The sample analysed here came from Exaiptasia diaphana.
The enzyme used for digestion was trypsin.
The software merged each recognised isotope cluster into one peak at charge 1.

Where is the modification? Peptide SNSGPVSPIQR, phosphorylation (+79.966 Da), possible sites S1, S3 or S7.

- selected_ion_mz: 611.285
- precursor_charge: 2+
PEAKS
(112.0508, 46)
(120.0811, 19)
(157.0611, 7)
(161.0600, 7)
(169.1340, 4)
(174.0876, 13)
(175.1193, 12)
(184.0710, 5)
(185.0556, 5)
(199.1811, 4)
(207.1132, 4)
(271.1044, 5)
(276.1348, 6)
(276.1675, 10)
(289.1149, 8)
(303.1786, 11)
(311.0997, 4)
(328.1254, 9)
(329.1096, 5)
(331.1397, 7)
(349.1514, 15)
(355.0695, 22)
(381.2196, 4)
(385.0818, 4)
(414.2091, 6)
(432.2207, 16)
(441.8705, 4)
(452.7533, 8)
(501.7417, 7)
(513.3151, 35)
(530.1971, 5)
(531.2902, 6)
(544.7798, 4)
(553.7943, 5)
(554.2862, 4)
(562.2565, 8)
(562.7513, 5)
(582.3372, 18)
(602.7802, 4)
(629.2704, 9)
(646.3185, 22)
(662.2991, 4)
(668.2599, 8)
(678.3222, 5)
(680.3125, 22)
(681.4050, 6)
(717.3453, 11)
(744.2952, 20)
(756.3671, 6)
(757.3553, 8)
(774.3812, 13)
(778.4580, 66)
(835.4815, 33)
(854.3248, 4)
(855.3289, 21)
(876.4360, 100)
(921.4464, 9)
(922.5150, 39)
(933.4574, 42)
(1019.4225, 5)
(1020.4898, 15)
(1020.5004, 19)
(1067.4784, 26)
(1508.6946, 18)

Site: S7. Peptide: SNSGPVS(ph)PIQR. Compatible with y5 at 680.3125, y7 at 876.4360 and y8 at 933.4574: S7. Not compatible: S3. What is seen for y5 at 680.3125, y7 at 876.4360 and y8 at 933.4574 fits S7 and does not fit S1.

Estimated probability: 0.99
Fragment assignments:
174.0876	a2
175.1193	y1
184.0710	b2-H2O
185.0556	b2-NH3
271.1044	b3-H2O
289.1149	b3
303.1786	y2
328.1254	b4-H2O
329.1096	b4-NH3
501.7417	y9-H2O^2+
513.3151	y4
582.3372	y5-H3PO4
662.2991	y5-H2O
680.3125	y5
681.4050	y6-H3PO4
778.4580	y7-H3PO4
835.4815	y8-H3PO4
876.4360	y7
922.5150	y9-H3PO4
933.4574	y8
1020.4898	y9